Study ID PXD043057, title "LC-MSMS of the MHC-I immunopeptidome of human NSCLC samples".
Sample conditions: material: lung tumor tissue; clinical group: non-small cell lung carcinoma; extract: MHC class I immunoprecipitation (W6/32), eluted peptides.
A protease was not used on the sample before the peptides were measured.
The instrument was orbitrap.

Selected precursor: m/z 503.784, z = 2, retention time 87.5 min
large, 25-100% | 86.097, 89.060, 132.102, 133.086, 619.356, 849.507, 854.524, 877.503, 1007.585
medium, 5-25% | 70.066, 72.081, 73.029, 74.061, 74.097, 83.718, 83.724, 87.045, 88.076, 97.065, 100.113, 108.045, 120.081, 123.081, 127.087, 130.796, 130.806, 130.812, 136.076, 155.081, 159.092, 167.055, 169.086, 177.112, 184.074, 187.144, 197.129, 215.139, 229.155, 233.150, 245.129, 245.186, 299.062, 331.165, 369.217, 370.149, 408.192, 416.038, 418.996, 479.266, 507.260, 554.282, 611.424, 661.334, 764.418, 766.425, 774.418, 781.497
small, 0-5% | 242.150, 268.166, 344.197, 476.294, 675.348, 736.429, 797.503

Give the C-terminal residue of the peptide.
Leucine or isoleucine, i.e. L/I.

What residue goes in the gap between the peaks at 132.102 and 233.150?
Subtraction gives 101.048, which matches the residue mass of threonine (T) (101.048).

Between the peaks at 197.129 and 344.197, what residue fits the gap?
Gap of 147.068 observed, consistent with residue mass 147.068 for phenylalanine (F).

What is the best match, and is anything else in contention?
  VPFYPGITL | 0.99

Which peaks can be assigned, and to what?
Imm-L/I 86.097, y1 132.102, Imm-P 70.066, Imm-T 74.061, y2 233.150, Imm-F 120.081, Imm-V 72.081, b6 661.334, b4 507.260, Imm-Y 136.076, b7 774.418, PFY internal 408.192, y2-H2O 215.139, a4 479.266, b2 197.129, PGI internal 268.166, PFYPGI internal 675.348, b3 344.197